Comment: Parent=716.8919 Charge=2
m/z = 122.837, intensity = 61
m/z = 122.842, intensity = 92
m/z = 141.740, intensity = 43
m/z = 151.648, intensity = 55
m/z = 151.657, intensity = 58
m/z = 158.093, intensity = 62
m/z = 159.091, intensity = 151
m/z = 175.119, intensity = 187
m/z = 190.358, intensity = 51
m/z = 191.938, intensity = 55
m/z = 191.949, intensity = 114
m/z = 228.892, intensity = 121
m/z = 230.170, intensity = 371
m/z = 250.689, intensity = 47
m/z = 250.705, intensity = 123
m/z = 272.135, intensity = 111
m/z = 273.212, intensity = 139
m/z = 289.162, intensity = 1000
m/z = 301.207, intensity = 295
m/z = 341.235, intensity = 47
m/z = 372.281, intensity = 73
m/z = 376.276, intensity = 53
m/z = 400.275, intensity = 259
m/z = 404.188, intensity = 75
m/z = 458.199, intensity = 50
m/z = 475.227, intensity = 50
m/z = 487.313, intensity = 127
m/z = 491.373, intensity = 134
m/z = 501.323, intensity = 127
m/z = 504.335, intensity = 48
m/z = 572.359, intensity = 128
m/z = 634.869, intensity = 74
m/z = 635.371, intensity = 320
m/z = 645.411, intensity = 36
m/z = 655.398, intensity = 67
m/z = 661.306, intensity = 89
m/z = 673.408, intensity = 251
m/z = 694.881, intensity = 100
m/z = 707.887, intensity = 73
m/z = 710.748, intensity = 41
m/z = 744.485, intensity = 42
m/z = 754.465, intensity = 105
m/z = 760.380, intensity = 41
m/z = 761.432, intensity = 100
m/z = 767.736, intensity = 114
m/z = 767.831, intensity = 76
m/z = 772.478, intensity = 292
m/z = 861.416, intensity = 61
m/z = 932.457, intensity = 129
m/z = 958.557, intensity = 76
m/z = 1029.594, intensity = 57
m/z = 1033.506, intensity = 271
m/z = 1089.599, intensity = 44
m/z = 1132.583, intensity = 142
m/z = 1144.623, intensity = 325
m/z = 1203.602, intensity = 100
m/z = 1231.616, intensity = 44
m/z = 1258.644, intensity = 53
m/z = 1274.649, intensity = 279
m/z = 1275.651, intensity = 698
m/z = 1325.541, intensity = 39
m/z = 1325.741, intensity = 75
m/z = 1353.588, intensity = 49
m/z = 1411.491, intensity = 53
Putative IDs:
1) [TMT6plex]-AVTATVWADGGR - confident
Share of listed intensity explained: 60%
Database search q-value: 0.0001
Order not fixed by the main ion series: none
Labelled peaks: 175.12 = y1 +R | 289.16 = y3 +GG | 404.19 = y4 +D | 475.23 = y5 +A | 661.31 = y6 +W | 760.38 = y7 +V | 861.42 = y8 +T | 932.46 = y9 +A | 1033.51 = y10 +T | 1132.58 = y11 +V | 301.21 = b1 +[TMT6plex]-A | 400.28 = b2 +V | 501.32 = b3 +T | 572.36 = b4 +A | 673.41 = b5 +T | 772.48 = b6 +V | 958.56 = b7 +W | 1029.59 = b8 +A | 1144.62 = b9 +D | 158.09 = y1-17 | 272.14 = y3-17 | 458.20 = y5-17 | 655.40 = b5-18 | 754.47 = b6-18 | 273.21 = a1 | 372.28 = a2 | 645.41 = a5 | 744.49 = a6 | 707.89 = prec-18^2 | 159.09 = immonium W | 230.17 = tag ion

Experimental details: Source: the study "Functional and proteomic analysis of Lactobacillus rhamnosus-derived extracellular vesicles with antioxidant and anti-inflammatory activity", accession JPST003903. Organism: Lacticaseibacillus rhamnosus. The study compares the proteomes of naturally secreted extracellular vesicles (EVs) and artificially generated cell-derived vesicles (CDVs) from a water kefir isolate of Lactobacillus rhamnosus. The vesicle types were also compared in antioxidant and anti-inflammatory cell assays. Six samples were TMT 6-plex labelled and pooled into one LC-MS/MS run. Conditions of this sample: strain: BS-Pro-8 (KCTC 15876BP); material: bacterial vesicles (extracellular vesicles and cell-derived vesicles, pooled); method: TMT 6-plex, nano-LC C18, Orbitrap Exploris 480; tmt channels: extracellular vesicles and cell-derived vesicles. Protease for the digest: trypsin. Fragmentation = HCD.